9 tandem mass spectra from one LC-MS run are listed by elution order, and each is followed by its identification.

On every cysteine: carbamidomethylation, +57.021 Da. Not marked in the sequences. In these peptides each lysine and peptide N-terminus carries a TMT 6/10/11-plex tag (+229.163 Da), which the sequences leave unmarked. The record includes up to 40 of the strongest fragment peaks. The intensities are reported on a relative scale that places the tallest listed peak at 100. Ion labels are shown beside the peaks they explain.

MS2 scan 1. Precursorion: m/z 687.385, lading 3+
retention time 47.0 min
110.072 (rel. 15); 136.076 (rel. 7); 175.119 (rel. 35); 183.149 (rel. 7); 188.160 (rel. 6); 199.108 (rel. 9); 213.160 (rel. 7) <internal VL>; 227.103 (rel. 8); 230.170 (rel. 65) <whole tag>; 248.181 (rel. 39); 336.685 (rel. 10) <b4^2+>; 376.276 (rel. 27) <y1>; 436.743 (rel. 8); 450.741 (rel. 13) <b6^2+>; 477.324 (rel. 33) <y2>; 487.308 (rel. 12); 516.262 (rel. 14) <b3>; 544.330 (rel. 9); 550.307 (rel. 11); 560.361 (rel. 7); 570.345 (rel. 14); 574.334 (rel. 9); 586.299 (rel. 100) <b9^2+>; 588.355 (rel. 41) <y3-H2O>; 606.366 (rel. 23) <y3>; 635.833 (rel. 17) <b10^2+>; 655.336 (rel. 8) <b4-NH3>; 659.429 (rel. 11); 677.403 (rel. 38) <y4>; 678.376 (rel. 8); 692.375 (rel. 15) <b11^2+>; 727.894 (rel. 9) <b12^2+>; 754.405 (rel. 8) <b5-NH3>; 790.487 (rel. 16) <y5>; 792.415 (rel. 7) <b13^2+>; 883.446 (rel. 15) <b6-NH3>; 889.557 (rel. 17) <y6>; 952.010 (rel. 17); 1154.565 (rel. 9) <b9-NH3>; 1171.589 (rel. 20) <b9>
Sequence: NGDRVEVGDVLAETK (very strong)
Mods: only the fixed ones; Molecular formula: C82[13C]8H152N22[15N]2O30; Observed mass: 2059.133 Da

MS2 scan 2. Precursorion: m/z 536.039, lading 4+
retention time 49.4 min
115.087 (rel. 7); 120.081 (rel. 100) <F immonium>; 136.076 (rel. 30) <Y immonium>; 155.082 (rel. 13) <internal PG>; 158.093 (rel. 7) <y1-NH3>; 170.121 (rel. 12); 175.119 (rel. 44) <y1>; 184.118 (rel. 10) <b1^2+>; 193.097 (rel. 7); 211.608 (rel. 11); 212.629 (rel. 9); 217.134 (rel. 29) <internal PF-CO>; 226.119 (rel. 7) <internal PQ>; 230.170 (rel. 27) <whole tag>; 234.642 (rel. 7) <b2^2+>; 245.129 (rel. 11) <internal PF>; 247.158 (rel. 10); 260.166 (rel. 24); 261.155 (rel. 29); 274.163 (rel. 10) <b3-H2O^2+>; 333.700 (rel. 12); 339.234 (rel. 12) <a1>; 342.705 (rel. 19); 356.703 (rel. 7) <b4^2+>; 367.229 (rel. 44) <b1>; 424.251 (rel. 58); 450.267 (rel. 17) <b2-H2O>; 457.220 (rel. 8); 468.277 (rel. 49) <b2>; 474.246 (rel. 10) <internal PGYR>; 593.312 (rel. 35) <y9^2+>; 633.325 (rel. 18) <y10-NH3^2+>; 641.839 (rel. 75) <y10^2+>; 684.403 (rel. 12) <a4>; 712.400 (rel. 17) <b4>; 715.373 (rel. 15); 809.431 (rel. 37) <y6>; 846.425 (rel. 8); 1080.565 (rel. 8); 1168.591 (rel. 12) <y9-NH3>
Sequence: HTPFFPGYRPQFYVR (very strong)
Mods: only the fixed ones; Molecular formula: C102[13C]4H146N25[15N]O22; Observed mass: 2140.127 Da

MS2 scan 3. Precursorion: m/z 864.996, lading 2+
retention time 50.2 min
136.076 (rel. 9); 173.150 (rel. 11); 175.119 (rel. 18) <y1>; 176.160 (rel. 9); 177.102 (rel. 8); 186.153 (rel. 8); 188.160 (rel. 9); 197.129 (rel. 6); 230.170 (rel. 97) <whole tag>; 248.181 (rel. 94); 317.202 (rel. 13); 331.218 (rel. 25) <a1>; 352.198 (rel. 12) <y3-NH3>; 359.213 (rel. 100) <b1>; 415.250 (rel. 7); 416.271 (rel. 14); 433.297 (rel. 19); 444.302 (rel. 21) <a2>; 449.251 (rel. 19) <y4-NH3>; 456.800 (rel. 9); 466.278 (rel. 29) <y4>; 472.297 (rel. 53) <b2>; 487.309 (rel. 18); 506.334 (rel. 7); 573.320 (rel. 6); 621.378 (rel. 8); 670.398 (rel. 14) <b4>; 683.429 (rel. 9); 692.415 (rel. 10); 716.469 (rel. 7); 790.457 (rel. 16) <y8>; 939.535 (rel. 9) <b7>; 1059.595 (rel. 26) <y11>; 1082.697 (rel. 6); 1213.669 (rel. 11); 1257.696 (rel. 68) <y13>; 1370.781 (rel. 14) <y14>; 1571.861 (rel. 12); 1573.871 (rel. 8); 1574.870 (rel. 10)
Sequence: ELPTPATPGVAPPPR (strong)
Mods: only the fixed ones; Molecular formula: C76[13C]4H130N19[15N]O22; Observed mass: 1727.977 Da

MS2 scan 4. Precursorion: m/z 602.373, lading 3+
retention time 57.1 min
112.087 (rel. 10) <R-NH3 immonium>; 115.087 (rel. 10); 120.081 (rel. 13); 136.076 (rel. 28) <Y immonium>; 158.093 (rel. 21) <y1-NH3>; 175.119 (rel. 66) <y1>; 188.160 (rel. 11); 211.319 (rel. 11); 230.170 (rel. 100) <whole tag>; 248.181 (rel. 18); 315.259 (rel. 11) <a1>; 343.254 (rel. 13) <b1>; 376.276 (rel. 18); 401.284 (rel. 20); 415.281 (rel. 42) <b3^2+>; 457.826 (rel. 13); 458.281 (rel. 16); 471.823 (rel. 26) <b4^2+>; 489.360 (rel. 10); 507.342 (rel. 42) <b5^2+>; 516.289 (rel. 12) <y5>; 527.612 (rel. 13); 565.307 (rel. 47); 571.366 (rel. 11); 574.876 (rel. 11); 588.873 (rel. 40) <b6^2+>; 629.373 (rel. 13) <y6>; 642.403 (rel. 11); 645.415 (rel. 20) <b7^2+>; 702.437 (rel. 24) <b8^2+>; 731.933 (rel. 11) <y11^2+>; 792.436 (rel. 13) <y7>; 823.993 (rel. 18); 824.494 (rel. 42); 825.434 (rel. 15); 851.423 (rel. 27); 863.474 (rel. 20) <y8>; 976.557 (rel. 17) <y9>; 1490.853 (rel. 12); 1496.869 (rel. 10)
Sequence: LKELAYLNAGVR (very strong)
Mods: only the fixed ones; Molecular formula: C77[13C]8H143N19[15N]2O21; Observed mass: 1804.097 Da

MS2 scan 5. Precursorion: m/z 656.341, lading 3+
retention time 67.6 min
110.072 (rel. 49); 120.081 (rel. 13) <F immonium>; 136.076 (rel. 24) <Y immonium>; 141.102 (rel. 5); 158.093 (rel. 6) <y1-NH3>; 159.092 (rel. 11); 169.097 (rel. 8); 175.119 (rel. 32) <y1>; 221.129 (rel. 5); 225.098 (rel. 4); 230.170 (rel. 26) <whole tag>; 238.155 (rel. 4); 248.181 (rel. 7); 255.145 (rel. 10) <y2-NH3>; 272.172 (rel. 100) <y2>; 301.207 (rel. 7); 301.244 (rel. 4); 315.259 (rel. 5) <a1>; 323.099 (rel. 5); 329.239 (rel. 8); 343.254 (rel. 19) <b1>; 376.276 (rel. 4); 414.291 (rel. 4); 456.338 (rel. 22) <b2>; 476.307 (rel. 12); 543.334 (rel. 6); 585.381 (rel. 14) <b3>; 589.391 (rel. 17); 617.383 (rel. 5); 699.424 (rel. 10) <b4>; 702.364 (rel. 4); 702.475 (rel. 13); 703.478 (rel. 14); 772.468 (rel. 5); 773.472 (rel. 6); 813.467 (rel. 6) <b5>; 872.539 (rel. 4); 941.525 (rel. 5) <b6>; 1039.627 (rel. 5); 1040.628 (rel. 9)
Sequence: LLENNQYTFEVDPR (very strong)
Mods: only the fixed ones; Molecular formula: C85[13C]4H136N21[15N]O28; Observed mass: 1966.001 Da
Probably mixed in: VFLLHSPAVASVQVLR, charge 3, m/z 655.73; its peaks: 476.31: b2, 589.39: b3, 702.48: b4, 772.47: y7, 1039.63: y10

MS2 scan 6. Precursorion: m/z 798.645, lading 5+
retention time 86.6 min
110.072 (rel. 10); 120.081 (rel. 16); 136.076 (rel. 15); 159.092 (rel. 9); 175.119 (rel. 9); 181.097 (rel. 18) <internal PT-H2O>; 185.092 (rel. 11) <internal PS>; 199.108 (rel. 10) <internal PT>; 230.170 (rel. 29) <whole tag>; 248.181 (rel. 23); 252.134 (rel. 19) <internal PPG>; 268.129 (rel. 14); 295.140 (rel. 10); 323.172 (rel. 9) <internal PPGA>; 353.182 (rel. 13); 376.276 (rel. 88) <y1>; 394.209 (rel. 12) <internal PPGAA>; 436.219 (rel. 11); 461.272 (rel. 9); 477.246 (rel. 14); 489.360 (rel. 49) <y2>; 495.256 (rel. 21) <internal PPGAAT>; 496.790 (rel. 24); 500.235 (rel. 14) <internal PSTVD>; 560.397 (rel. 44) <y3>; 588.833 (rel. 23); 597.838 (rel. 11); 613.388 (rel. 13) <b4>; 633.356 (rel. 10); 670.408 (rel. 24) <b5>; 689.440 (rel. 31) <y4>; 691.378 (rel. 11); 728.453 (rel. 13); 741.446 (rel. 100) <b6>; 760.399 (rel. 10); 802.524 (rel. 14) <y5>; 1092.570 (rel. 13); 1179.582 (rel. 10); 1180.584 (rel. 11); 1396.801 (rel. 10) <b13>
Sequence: AQLAGAPTATTALPPGAATPVSVSQPSTVDAELEALK (strong)
Mods: only the fixed ones; Molecular formula: C170[13C]8H296N42[15N]2O58; Observed mass: 3988.189 Da

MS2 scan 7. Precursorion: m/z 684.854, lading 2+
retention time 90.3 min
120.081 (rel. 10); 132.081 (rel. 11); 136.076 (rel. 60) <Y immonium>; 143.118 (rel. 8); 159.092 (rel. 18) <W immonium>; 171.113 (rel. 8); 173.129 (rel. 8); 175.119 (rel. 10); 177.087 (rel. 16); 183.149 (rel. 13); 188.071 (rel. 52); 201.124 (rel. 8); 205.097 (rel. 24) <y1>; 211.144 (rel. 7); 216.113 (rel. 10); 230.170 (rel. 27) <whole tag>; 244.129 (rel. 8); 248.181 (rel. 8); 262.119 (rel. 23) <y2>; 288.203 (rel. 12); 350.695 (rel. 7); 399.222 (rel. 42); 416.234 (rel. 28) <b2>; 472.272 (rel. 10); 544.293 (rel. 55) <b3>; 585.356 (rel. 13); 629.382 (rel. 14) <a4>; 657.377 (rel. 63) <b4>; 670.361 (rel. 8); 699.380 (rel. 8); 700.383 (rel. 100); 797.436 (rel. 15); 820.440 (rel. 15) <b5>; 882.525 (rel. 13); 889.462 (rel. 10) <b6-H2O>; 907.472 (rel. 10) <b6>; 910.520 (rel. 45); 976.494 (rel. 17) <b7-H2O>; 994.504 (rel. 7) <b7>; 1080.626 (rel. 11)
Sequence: ADQLYSSLGW (very strong)
Mods: only the fixed ones; Molecular formula: C60[13C]4H94N13[15N]O19; Observed mass: 1367.693 Da
Probably mixed in: QGGLDPLLGLSA, charge 2, m/z 685.40; its peaks: 177.09: y2, 472.27: b3, 585.36: b4, 700.38: b5, 797.44: b6, 910.52: b7, 1080.63: b9

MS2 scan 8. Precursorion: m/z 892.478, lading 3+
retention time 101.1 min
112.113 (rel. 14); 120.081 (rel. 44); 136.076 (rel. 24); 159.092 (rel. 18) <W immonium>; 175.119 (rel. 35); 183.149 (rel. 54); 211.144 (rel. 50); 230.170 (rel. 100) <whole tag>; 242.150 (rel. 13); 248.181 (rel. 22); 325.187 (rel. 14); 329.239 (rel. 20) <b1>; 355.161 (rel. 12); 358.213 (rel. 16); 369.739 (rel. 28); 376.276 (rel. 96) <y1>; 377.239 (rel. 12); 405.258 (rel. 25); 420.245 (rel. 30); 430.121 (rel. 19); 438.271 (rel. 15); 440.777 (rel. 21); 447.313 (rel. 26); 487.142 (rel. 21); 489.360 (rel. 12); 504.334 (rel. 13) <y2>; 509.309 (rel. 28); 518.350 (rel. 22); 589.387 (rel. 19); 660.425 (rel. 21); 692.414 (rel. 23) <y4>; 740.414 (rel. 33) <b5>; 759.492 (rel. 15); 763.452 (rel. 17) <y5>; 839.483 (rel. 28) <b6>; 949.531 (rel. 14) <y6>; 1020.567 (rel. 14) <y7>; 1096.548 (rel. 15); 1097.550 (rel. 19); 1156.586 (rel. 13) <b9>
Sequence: VPDAQVMADLDATVAWASTQK (very strong)
Mods: only the fixed ones; Molecular formula: C112[13C]8H193N27[15N]2O37S; Observed mass: 2674.412 Da

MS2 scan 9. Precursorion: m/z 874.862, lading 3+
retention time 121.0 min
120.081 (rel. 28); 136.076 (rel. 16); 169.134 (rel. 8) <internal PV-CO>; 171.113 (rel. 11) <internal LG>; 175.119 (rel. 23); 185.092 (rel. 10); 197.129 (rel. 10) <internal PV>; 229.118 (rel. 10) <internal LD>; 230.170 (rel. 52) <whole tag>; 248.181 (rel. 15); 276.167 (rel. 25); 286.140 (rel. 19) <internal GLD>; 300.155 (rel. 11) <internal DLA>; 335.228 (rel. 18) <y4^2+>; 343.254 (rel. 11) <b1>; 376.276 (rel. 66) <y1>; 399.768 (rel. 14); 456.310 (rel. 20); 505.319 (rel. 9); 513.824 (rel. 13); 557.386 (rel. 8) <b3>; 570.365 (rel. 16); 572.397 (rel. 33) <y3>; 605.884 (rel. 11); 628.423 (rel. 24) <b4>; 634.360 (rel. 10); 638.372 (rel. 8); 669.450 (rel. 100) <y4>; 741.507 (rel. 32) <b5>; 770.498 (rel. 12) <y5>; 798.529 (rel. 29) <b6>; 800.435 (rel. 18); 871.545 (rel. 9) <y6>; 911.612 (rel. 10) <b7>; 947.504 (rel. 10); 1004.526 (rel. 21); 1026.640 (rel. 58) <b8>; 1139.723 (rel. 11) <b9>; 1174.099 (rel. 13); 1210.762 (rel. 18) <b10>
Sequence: LLTALGLDLALADELTTPPVK (very strong)
Mods: only the fixed ones; Molecular formula: C115[13C]8H210N24[15N]2O35; Observed mass: 2621.564 Da

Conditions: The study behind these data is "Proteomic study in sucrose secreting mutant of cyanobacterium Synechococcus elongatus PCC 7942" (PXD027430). Sample: Synechococcus elongatus PCC 7942 = FACHB-805. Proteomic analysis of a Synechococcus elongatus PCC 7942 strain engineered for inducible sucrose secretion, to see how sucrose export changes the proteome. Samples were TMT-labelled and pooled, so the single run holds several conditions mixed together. Conditions of this sample: strain: PCC 7942. Enzymatic digestion was performed using trypsin. Run on Q Exactive HF.